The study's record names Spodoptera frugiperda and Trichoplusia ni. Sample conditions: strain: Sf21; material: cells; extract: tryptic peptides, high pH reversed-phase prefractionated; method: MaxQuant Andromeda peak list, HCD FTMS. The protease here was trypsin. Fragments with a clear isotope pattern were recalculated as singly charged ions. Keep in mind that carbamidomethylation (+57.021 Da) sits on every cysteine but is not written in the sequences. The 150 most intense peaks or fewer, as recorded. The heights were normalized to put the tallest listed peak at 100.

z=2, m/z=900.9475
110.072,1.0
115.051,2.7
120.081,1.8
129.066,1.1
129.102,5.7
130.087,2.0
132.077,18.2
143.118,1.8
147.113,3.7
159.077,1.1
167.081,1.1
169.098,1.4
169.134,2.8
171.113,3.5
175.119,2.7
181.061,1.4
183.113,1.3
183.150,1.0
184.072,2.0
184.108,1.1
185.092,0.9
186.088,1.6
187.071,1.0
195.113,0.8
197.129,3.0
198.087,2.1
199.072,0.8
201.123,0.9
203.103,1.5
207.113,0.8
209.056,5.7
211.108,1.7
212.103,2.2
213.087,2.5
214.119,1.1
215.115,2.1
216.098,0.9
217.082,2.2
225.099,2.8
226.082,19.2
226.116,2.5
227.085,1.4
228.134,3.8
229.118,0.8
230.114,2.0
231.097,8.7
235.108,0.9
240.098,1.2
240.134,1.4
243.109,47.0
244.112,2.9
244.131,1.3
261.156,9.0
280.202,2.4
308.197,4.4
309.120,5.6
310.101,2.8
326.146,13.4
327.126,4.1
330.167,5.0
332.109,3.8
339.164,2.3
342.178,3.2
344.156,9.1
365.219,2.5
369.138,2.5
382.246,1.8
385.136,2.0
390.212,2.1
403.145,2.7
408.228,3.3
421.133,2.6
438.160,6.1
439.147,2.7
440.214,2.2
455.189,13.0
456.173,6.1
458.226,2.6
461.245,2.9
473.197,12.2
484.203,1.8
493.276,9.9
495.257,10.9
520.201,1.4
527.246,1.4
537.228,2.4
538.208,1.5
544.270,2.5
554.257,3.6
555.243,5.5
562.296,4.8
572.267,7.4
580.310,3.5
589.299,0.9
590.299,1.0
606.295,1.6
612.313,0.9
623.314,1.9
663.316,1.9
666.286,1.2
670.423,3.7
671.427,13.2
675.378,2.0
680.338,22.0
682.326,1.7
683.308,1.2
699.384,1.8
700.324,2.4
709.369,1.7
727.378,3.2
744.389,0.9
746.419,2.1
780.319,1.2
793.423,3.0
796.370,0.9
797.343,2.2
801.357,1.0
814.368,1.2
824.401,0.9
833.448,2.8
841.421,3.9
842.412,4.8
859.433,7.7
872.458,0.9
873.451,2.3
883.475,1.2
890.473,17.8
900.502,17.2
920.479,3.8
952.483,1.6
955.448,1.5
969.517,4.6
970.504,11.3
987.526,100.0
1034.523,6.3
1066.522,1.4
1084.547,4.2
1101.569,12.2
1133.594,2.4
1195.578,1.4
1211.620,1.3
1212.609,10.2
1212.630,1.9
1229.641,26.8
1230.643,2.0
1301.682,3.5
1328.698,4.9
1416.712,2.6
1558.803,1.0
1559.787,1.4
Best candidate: NQTEVQNPPIGQSFNK
Reliability: 99%
Chemical formula: C77H121N23O27
Mass error: +0.1 ppm
Bond coverage: 14 of 15
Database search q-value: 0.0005
Neutral mass: 1799.880 Da
Stretches of unproven order: N1-Q2
Peaks accounted for: 147.113 y1, 261.156 y2, 408.228 y3, 495.257 y4, 623.314 y5, 680.338 y6, 793.423 y7, 890.473 y8, 987.526 y9, 1101.569 y10, 1328.698 y12, 243.109 b2, 344.156 b3, 473.197 b4, 572.267 b5, 700.324 b6, 814.368 b7, 129.102 y1-H2O, 130.087 y1-NH3, 244.131 y2-NH3, 390.212 y3-H2O, 606.295 y5-NH3, 663.316 y6-NH3, 872.458 y8-H2O, 873.451 y8-NH3, 969.517 y9-H2O, 970.504 y9-NH3, 1084.547 y10-NH3, 1211.620 y11-H2O, 1212.609 y11-NH3, 225.099 b2-H2O, 226.082 b2-NH3, 326.146 b3-H2O, 327.126 b3-NH3, 455.189 b4-H2O, 456.173 b4-NH3, 554.257 b5-H2O, 555.243 b5-NH3, 797.343 b7-NH3, 215.115 a2, 544.270 a5, 143.118 int(IG-CO), 171.113 int(IG), 184.108 int(NP-CO), 186.088 int(GQ), 195.113 int(PP), 198.087 int(QS-H2O), 201.123 int(EV-CO), 203.103 int(TE-CO), 207.113 int(SF-CO), 211.108 int(EV-H2O), 212.103 int(NP), 213.087 int(TE-H2O), 216.098 int(QS), 228.134 int(VQ), 229.118 int(EV), 230.114 int(QT), 231.097 int(TE), 235.108 int(SF), 308.197 int(PPI), 330.167 int(TEV), 342.178 int(VQN), 365.219 int(PPIG), 458.226 int(QTEV), 493.276 int(PPIGQ), 580.310 int(PPIGQS), 120.081 Imm-F, 227.085 b2-NH3 M+1, 244.112 b2 M+1, 1212.630 y11-H2O M+1